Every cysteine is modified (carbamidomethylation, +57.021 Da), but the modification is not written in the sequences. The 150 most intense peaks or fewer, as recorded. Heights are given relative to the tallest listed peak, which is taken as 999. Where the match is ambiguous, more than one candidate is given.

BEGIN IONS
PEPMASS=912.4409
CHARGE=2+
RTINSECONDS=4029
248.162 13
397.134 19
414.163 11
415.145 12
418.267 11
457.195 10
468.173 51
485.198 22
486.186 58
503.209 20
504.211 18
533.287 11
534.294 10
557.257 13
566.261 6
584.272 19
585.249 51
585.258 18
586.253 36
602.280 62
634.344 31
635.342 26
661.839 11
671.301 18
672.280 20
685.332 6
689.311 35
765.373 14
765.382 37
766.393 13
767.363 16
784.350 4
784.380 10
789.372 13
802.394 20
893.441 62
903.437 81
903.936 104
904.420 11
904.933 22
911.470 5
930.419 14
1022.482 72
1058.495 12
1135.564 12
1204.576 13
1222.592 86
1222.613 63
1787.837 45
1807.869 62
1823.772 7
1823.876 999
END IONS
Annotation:
  248.16 y2
  418.27 y4
  533.29 y5
  634.34 y6
  765.38 y7
  893.44 y8
  1022.48 y9
  1135.56 y10
  1222.59 y11
  503.21 b5
  602.28 b6
  689.31 b7
  802.39 b8
  1204.58 y11-H2O
  789.37 y15-NH3++
  414.16 b4-H2O
  415.15 b4-NH3
  485.20 b5-H2O
  486.19 b5-NH3
  584.27 b6-H2O
  585.25 b6-NH3
  671.30 b7-H2O
  672.28 b7-NH3
  784.38 b8-H2O
  903.44 precursor-H2O++
  903.94 precursor-NH3++
  1823.88 precursor
  586.25 b6-NH3 13C
  635.34 y6 13C
First choice: QTDSAVSLEQMTDAVTK, probability 0.99
Elemental formula: C74H126N20O31S
Monoisotopic mass: 1822.8619 Da
Error: +3.0 ppm
Share of listed intensity explained: 81%
Backbone bonds with an ion: 10 of 16
Precursor neutral mass: 1822.867 Da
Order not shown by the fragments: Q1-A5, A14-V15, T16-K17

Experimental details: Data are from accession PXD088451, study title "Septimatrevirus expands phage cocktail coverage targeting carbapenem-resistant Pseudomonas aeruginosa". Protein digestion was performed with trypsin. The mass spectrometer used for acquisition was timsTOF HT.